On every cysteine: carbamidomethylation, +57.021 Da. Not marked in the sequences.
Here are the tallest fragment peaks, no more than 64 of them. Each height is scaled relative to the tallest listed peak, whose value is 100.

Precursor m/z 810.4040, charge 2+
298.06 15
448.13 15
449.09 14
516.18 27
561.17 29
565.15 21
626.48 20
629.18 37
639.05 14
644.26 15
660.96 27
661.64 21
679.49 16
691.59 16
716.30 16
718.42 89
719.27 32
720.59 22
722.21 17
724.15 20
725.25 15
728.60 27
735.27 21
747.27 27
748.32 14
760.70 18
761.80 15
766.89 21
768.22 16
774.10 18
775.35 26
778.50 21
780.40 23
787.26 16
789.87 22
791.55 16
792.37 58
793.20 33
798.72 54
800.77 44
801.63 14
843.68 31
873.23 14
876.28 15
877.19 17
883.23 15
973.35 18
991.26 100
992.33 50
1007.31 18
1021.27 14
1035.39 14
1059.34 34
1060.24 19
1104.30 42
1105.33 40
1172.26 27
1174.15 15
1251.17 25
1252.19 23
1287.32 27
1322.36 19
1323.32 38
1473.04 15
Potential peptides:
#1 AILAM[Oxidation]IDEGELDWK | very strong, 99%
Formula: C72H114N16O24S | Calculated monoisotopic mass: 1618.7913 Da | Backbone bonds with an ion: 10 of 13 | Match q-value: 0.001 | Precursor neutral mass: 1618.793 Da | Cleavage: one end was not made by the enzyme | Stretches of unproven order: A1-I2, G9-E10, W13-K14
Assigned peaks: 298.06 = b3, 448.13 = y3, 516.18 = b5, 561.17 = y4, 629.18 = b6, 661.64 = y11²⁺, 718.42 = y12²⁺, 747.27 = y6, 748.32 = y6 iso1, 873.23 = b8, 876.28 = y7, 973.35 = y8-H2O, 991.26 = y8, 992.33 = y8 iso1, 1059.34 = b10, 1060.24 = b10 iso1, 1104.30 = y9, 1172.26 = b11, 1251.17 = y10, 1252.19 = y10 iso1, 1287.32 = b12, 1322.36 = y11

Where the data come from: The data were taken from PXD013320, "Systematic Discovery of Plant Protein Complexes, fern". In terms of species, the sample is from Ceratopteris richardii. The sample: run type: fraction series; material: frond extract; extract: native extract, size exclusion chromatography. Digestion enzyme: trypsin. Instrument: Orbitrap Fusion. Fragment m/z values are accurate only to about 0.5.